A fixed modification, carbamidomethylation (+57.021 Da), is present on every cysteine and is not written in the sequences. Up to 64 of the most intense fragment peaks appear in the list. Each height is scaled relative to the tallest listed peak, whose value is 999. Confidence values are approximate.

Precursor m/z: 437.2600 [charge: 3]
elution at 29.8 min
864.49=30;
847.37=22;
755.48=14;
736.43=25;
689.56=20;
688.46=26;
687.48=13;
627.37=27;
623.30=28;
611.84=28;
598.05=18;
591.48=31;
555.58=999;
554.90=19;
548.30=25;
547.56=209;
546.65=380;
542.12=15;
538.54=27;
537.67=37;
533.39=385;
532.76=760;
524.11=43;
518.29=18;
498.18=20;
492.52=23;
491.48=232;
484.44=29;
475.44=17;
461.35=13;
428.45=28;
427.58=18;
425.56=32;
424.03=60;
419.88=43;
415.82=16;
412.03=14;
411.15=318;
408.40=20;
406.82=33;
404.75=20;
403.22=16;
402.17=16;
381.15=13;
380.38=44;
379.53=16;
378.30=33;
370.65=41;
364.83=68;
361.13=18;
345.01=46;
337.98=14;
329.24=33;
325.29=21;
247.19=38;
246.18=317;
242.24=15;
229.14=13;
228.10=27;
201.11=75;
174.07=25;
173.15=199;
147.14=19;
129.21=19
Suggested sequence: SLQLIKEHDVK
Assignment confidence: 50%
Other possibilities: SIQLIKEHDVK 50%
Mass alone cannot separate the I and L versions.
Precursor neutral mass: 1308.758 Da
Identified fragments under the best match:
a2+ 173.15
b2+ 201.11
y2+ 246.18
b3+ 329.24
y6++ 378.30
b7++ 406.82
y8++ 491.48
b9++ 532.76
y9++ 555.58
y10++ 611.84
y5+ 627.37

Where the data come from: The peptides come from proteins digested with trypsin. Instrument = Orbitrap Fusion; fragmentation = CID. The fragment scans are low resolution (about ±0.5 m/z).